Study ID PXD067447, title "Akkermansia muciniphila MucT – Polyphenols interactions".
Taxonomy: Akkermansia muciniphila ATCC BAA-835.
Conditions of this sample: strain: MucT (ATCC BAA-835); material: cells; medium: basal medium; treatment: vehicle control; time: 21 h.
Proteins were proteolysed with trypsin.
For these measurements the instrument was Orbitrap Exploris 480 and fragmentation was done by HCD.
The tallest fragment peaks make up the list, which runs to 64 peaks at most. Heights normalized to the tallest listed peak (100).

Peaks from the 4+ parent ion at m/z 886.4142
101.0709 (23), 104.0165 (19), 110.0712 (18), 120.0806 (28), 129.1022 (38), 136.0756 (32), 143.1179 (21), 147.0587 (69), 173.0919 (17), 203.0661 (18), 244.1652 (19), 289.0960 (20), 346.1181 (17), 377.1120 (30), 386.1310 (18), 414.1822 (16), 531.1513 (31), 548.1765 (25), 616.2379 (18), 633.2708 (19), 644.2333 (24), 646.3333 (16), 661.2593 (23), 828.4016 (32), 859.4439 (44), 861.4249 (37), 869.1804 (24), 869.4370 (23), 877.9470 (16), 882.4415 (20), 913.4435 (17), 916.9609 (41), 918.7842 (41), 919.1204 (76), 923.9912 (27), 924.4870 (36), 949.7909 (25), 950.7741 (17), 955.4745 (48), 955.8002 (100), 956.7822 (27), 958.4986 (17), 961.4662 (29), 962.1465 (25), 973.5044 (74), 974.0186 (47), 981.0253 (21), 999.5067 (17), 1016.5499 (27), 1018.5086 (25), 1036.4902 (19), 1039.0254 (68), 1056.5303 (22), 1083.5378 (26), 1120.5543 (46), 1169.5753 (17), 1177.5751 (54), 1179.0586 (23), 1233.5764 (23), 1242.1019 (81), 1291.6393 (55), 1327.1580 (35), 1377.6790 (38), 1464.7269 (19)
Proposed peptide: SDC(+71.04)NGLQTAVENYMLDNGRVPVAWSSREMTK
Probability: 0.90
Modified residues: propionamide on C3; Theoretical neutral mass: 3541.6388 Da; Precursor mass error: -3.1 ppm; Share of listed intensity explained: 55%; Bond coverage: 15 of 30; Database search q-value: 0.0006; Source protein: Prepilin-type N-terminal cleavage/methylation domain-containing protein (Amuc_0745, B2UQ46); Position in protein: 50-80; Organism: Akkermansia muciniphila; Observed mass: 3541.628 Da; Residues the ladder does not order: S1-D2, N4-G5, N17-V20, P21-K31
Matched peaks:
* 101.0709 = Q immonium
* 129.1022 = y1-H2O+
* 136.0756 = Y immonium
* 173.0919 = internal TA
* 203.0661 = b2+
* 289.0960 = internal C(+71.04)N
* 346.1181 = internal C(+71.04)NG
* 377.1120 = b3+
* 531.1513 = b5-NH3+
* 548.1765 = b5+
* 633.2708 = a6+
* 644.2333 = b6-NH3+
* 646.3333 = y11++
* 661.2593 = b6+
* 828.4016 = y21+++
* 859.4439 = y15++
* 861.4249 = y22+++
* 916.9609 = y16++
* 918.7842 = y24+++
* 919.1204 = y24+++ isotope
* 961.4662 = y25+++
* 973.5044 = y17++
* 1039.0254 = y18++
* 1120.5543 = y19++
* 1177.5751 = y20++
* 1233.5764 = y21-NH3++
* 1242.1019 = y21++
* 1291.6393 = y11+
* 1327.1580 = y23++
* 1377.6790 = y24++